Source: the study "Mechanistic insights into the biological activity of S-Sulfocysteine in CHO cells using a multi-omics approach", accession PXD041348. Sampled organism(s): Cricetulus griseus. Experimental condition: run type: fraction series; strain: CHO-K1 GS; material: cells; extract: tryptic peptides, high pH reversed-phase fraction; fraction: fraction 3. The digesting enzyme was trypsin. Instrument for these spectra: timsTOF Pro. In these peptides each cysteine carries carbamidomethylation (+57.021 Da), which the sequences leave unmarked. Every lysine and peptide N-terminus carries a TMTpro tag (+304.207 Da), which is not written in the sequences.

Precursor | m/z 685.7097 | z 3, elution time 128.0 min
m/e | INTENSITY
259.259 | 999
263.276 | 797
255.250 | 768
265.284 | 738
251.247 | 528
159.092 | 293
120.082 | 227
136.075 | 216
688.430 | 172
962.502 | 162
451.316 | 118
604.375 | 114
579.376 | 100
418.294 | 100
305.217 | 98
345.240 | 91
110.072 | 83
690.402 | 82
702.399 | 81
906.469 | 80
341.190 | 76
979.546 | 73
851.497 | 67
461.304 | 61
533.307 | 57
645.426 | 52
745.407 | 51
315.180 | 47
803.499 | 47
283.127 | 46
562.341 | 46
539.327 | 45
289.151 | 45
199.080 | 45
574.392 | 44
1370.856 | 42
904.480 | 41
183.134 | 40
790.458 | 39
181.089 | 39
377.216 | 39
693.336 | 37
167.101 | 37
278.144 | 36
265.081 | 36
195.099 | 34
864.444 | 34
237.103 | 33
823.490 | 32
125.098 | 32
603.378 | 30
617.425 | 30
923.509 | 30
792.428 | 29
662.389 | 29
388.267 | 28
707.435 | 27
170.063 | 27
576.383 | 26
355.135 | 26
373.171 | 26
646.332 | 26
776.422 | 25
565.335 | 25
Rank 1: LWWDGVASEQQK - near certain, 99%
PTMs: only the fixed ones; Monoisotopic mass: 2054.1082 Da; Error: -0.5 ppm
Identified fragments:
159.092 → immonium W
962.502 → b5
451.316 → y1
604.375 → b2
579.376 → y2
418.294 → b1
690.402 → y3-NH3
790.458 → b3
923.509 → y5
707.435 → y3
576.383 → a2